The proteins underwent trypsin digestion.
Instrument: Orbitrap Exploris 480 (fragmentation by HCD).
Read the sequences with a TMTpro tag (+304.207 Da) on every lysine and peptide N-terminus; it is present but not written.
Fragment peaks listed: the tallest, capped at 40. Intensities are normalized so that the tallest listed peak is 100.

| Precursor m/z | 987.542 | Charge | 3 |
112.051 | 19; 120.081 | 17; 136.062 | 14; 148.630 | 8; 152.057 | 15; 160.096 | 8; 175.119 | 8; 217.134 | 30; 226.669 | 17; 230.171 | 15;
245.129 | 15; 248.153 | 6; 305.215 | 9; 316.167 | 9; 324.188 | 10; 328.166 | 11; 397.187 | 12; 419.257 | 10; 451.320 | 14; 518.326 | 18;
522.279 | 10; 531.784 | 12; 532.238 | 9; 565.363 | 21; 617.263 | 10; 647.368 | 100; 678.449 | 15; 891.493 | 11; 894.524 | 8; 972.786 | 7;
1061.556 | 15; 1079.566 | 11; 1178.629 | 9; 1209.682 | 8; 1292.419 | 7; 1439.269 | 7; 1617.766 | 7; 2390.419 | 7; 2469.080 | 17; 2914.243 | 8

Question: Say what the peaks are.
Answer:
ion	m/z
y_1 +K	451.320
y_2 +N	565.363
y_3 +I	678.449
y_5 +SE	894.524
y_8 +PFA	1209.682
b_1 +N	419.257
b_2 +V	518.326
b_3 +E	647.368
b_5 +PF	891.493
b_7 +TS	1079.566
b_8 +V	1178.629
b_7-18	1061.556
int PF-28	217.134
int PF	245.129
int PFA	316.167
int PFASE	532.238
Imm-F	120.081
cleaved tag	305.215

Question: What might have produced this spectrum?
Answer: NVEPFTSVLSLPYPFASEINK
Conf.: 99%
Lower-ranked matches: none found

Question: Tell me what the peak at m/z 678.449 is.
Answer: The peak at m/z 678.449 is y_3: the last 3 residues (INK), charge 1+.